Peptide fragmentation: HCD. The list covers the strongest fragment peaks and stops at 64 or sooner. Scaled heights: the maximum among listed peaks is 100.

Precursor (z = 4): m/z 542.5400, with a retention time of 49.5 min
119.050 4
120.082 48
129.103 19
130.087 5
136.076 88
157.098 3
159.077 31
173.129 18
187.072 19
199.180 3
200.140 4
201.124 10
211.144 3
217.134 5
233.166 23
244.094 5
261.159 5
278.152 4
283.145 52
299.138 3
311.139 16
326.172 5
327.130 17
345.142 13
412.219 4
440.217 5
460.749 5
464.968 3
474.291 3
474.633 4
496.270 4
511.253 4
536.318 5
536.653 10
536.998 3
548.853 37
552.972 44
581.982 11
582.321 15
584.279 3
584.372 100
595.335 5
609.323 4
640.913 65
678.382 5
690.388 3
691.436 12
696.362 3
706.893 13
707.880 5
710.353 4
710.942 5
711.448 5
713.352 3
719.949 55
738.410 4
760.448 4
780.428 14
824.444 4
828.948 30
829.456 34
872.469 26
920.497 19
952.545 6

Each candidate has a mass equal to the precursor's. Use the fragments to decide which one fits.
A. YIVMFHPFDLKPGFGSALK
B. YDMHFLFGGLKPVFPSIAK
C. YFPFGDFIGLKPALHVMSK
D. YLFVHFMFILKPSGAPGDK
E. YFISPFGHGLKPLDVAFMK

YFISPFGHGLKPLDVAFMK, option E. Matches (b and y ions) = 1 for A, 0 for B, 1 for C, 2 for D and 15 for E.

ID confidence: almost certain
Identified fragments: 120.082 [immonium F], 129.103 [y1-H2O], 130.087 [y1-NH3], 136.076 [immonium Y], 278.152 [y2], 283.145 [a2], 311.139 [b2], 326.172 [PLD internal], 412.219 [y7^2], 460.749 [y8^2], 511.253 [b4], 552.972 [y15^3], 581.982 [y16^3], 582.321 [y16^3 13C], 595.335 [y5], 678.382 [y12^2], 706.893 [y13^2], 710.353 [y6], 780.428 [y14^2], 828.948 [y15^2], 829.456 [y15^2 13C], 872.469 [y16^2], 920.497 [y8]